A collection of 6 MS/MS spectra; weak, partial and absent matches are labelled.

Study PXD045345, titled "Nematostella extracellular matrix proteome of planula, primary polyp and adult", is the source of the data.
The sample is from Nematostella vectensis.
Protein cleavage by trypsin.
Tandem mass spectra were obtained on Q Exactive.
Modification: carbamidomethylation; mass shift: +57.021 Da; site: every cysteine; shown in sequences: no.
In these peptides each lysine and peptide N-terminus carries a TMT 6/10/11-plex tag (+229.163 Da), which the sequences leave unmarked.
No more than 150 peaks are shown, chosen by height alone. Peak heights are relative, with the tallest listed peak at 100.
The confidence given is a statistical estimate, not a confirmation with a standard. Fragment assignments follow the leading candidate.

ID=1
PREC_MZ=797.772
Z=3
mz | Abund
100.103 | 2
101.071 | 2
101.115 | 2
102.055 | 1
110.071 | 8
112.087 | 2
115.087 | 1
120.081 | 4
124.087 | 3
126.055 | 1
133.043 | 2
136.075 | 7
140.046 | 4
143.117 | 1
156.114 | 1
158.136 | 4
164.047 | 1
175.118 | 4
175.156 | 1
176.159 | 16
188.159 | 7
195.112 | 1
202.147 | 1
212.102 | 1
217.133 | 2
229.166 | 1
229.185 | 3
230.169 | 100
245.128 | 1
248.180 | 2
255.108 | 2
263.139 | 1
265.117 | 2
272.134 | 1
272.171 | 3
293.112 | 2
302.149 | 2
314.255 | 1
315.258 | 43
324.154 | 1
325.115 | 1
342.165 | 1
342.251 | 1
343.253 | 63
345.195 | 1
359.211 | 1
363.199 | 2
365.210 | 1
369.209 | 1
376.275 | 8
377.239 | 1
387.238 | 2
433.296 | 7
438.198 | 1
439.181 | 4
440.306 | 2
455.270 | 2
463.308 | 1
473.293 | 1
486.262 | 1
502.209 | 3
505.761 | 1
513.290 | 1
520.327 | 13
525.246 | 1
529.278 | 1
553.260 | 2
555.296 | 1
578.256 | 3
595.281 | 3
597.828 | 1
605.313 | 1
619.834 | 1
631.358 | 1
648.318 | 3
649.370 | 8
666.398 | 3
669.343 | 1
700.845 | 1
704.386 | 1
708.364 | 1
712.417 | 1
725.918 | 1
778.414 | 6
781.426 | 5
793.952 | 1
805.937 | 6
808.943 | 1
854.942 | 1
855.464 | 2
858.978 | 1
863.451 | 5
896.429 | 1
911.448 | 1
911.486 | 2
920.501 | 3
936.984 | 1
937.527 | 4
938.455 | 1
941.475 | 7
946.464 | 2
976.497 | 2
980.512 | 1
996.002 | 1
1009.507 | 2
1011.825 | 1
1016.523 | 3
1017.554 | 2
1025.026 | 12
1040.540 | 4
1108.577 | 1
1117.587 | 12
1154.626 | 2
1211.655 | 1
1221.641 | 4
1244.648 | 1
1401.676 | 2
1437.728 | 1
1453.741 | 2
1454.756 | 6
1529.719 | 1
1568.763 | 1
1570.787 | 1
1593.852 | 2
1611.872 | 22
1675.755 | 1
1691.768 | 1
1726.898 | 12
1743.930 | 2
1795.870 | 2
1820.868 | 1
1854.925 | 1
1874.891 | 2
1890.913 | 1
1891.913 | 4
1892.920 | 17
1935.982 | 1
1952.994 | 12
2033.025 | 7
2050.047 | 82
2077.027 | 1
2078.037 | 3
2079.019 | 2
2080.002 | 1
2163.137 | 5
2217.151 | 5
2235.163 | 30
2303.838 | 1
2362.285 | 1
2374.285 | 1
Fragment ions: y1 376.275; y2 433.296; y3 520.327; y4 649.370; y5 778.414; y6 941.475; y7 1040.540; y11 1454.756; y12^2 805.937; y13^2 863.451; y14 1854.925; y15^2 976.497; y16^2 1025.026; b1 343.253; b2 440.306; b4 666.398; b5 781.426; b6 937.527; b9^2 619.834; b11^2 725.918; y4-18 631.358; y12-17 1593.852; y13-17^2 854.942; b6-17 920.501; b7-17 1017.554; b9-17 1221.641; a1 315.258; int. PFG 302.149; int. PPE 324.154; int. PPED 439.181; int. PPEDR 595.281; immonium E 102.055; immonium R-17 112.087; immonium F 120.081; immonium Y 136.075; intact tag 230.169
Possible sequences:
1. LPPEDRPFGIVYEESGK (99%)
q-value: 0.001
Peptide ends: one end was not made by the enzyme

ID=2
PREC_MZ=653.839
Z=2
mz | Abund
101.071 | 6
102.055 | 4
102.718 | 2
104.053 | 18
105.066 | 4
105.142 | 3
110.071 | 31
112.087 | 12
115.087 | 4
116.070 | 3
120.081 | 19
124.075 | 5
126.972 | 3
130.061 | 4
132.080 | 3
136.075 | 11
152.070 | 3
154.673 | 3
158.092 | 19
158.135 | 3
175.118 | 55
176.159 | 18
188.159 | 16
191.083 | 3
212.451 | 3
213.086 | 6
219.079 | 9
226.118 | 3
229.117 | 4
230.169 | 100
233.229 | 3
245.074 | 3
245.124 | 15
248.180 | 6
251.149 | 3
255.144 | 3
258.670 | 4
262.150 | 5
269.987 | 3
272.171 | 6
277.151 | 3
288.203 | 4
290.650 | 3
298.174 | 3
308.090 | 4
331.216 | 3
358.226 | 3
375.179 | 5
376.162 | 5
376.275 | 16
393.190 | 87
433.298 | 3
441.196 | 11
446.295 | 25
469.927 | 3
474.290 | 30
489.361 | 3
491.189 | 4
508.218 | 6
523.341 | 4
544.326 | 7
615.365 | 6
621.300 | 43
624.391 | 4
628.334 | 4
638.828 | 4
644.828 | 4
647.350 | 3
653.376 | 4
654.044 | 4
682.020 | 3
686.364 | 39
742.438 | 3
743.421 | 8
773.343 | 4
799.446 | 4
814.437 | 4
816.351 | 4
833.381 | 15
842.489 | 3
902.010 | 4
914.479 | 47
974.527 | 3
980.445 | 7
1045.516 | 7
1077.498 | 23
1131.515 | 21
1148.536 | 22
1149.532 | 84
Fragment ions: y1 175.118; y2 262.150; y3 393.190; y4 508.218; y5 621.300; y7 833.381; y8 980.445; b2 474.290; b4 686.364; b5 799.446; b6 914.479; b7 1045.516; y1-17 158.092; y2-17 245.124; y3-18 375.179; y3-17 376.162; y4-17 491.189; y7-17 816.351; a2 446.295; parent-18^2 644.828; int. MS-28 191.083; int. PD 213.086; int. MS 219.079; int. DI 229.117; int. PDID 441.196; immonium M 104.053; immonium R-17 112.087; immonium F 120.081; intact tag 230.169
Possible sequences:
1. PFPDIDMSR (99%)
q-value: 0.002
Peptide ends: one end was not made by the enzyme

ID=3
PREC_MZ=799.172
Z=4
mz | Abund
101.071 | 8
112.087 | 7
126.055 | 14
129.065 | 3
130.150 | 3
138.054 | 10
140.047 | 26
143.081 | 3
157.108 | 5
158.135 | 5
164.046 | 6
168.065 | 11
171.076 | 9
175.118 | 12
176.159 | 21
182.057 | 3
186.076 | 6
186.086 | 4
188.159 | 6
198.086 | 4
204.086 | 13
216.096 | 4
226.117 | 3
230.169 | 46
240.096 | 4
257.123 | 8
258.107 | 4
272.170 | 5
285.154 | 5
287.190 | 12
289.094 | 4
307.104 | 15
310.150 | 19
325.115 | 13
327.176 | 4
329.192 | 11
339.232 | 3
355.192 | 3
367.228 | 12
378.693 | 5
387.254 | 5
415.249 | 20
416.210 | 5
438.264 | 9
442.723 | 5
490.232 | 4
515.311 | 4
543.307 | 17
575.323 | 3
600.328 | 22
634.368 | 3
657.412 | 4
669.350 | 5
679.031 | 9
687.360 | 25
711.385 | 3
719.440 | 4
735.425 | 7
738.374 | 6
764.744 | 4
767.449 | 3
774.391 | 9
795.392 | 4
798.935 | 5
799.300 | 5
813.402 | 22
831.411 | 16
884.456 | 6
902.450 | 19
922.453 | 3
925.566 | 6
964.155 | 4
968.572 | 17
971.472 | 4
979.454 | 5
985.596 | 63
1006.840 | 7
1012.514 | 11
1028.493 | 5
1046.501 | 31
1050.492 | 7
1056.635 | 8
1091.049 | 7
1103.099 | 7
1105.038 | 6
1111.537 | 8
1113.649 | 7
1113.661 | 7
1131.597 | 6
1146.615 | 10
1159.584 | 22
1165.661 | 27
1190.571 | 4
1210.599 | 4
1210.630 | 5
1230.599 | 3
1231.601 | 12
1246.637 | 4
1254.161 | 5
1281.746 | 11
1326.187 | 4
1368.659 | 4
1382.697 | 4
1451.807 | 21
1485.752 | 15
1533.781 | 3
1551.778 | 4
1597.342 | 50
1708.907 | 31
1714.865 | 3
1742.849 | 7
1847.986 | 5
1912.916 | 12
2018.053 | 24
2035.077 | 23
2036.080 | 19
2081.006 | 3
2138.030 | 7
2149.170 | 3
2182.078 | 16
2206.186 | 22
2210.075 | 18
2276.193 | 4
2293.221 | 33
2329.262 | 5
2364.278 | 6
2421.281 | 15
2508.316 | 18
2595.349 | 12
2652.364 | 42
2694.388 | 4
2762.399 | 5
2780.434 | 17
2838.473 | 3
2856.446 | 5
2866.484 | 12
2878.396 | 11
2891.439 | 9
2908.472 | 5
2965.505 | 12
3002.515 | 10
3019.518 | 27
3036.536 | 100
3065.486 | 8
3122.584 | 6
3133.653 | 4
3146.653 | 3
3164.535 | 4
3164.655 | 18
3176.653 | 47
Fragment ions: -
Possible sequences: unidentified

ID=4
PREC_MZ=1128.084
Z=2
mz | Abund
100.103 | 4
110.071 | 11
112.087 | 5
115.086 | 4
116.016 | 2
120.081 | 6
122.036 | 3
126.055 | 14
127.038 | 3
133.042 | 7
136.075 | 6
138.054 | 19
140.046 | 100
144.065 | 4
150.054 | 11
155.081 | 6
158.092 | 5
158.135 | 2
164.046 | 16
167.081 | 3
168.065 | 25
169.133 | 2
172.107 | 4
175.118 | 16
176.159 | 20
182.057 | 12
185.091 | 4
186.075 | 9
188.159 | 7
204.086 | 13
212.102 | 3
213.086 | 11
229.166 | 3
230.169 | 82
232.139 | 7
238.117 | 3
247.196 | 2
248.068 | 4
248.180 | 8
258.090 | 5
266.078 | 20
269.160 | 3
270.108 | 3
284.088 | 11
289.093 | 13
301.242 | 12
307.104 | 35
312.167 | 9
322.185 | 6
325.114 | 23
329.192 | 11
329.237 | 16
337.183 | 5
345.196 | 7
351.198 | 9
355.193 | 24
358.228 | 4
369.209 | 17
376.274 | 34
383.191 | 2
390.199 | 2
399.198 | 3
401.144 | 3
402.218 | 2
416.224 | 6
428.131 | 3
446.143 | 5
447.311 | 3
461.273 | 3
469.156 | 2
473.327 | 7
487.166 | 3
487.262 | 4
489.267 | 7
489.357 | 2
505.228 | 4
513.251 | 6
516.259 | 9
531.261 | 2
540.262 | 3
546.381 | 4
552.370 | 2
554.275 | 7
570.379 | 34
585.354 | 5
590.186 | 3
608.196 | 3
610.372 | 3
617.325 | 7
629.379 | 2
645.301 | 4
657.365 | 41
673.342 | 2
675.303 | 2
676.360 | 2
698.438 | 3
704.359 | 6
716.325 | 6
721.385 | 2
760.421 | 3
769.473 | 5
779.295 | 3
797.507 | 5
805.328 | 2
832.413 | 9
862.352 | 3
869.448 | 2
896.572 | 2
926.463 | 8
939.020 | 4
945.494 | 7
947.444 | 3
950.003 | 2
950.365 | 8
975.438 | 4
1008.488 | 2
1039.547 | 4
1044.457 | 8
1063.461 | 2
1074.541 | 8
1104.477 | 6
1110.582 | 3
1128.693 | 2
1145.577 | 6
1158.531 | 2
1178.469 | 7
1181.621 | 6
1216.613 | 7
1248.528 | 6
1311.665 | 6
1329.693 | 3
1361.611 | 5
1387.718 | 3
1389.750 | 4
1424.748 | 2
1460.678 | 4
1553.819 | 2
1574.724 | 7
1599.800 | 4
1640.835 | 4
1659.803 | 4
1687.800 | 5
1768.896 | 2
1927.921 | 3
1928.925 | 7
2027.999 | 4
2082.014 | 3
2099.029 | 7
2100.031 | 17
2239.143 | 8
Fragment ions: y1 175.118; y2 232.139; y3 329.192; y4 416.224; y5 487.262; y7 657.365; y9 869.448; y10 926.463; y11 1039.547; y12 1110.582; y13 1181.621; b1 329.237; b2 489.267; b3 617.325; b4 704.359; b5 832.413; b6 945.494; b7 1074.541; b8 1145.577; b9 1216.613; b10 1329.693; b15 1768.896; y1-17 158.092; y3-17 312.167; y4-17 399.198; a1 301.242; a2 461.273; a4 676.360; immonium R-17 112.087; immonium C(cam) 133.042; intact tag 230.169
Possible sequences:
1. VCQSQLEAALGPDGIASPGR (99%)
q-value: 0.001
Peptide ends: one end was not made by the enzyme

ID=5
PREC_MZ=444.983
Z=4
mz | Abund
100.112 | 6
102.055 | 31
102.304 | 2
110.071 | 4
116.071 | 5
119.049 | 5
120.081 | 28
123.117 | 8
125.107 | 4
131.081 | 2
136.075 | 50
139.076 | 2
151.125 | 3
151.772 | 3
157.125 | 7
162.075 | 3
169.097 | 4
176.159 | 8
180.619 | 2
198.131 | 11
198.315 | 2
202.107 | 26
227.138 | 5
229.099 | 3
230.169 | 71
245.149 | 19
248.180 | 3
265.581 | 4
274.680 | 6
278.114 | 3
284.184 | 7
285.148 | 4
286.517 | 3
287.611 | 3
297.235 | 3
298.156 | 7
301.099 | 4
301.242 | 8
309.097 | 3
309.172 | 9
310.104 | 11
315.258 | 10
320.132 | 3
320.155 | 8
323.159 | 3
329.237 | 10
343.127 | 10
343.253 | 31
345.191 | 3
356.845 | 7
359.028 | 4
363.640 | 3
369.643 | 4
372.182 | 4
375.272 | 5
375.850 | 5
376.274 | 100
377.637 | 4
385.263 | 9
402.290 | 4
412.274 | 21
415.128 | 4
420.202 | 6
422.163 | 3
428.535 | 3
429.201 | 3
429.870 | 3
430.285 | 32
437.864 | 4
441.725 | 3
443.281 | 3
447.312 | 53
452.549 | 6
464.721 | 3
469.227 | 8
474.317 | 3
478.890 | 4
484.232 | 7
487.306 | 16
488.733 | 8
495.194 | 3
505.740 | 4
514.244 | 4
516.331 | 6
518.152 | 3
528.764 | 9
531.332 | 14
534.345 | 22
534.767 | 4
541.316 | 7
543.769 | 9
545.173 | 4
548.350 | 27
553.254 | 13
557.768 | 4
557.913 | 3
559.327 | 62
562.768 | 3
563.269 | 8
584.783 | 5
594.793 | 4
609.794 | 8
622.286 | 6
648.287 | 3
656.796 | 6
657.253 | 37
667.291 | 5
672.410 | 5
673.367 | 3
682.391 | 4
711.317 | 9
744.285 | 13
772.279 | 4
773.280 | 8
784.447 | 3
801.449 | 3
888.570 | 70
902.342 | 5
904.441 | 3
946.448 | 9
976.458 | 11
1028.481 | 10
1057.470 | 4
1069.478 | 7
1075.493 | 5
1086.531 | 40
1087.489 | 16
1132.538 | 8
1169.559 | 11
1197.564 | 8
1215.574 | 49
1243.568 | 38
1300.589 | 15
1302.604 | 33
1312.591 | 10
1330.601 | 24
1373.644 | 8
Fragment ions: -
Possible sequences: unidentified

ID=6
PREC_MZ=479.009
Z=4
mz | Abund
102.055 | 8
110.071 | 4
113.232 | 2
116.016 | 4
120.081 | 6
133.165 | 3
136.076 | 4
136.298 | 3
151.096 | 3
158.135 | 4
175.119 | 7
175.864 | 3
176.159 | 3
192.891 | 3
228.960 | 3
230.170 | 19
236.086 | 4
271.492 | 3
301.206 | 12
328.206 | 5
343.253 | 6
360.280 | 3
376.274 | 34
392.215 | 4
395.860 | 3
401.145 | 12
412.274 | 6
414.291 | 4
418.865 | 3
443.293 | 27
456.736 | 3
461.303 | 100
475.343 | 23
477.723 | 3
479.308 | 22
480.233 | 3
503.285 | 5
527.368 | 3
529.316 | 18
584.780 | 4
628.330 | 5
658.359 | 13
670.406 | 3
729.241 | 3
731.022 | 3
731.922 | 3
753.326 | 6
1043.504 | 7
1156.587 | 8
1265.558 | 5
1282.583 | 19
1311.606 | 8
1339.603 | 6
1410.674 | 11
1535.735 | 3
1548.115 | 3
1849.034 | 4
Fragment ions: y1 376.274; y2 475.343; y6^2 456.736; y7 1043.504; y8 1156.587; y9^2 628.330; b1 301.206; b2 414.291; b3 529.316; b4 658.359; b9 1282.583; b10 1339.603; b9-17 1265.558; a10 1311.606; immonium E 102.055; intact tag 230.170
Possible sequences:
1. AIDEVIMENGVVK with a calcium ion in place of two protons (+37.947 Da); the site is not settled (90%)